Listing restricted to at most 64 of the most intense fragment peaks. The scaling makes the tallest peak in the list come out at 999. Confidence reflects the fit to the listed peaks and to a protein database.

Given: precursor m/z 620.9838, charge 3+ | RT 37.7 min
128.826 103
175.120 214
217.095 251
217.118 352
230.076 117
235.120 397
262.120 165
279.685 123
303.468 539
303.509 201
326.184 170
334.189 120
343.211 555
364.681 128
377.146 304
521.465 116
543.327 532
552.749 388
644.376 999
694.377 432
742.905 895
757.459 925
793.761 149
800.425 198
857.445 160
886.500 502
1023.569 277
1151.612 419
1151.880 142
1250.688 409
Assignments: 644.376 y6, 757.459 y7, 742.905 y13²⁺, 343.211 y3, 543.327 y5, 886.500 y8, 694.377 y12²⁺, 1151.612 y10, 1250.688 y11, 235.120 internal-PH, 552.749 b9²⁺, 377.146 b3, 1023.569 y9, 175.120 y1, 800.425 y14²⁺, 326.184 y3-NH3, 262.120 b2, 857.445 y15²⁺, 334.189 internal-PHV, 230.076 internal-ND
Leading candidate: FNDPHVQHELTSIPAR
Match probability: 99%
Modifications: none
Monoisotopic mass: 1859.9278 Da
Matched intensity: 80%
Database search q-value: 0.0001
Source protein: Hsc70Cb, isoform G (Hsp110, M9MSL3)
Residues: 75-90
Protein's organism: Drosophila melanogaster
Residues whose order the peaks leave open: S12-I13, P14-A15

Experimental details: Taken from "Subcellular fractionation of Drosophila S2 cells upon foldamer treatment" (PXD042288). Taxonomy: Drosophila melanogaster. The study examines how synthetic foldamers that mimic double-stranded DNA affect the chromatin-bound proteome, with a focus on interference with the origin recognition complex. Drosophila cells were grown with 10 µM foldamer or without foldamer for 48 h, then separated into subcellular fractions for proteomic comparison. Conditions of this sample: material: cultured cells; medium: Schneider's Drosophila medium; time: 48 h. The protease here was trypsin. Instrument: Q Exactive HF (fragmentation by HCD).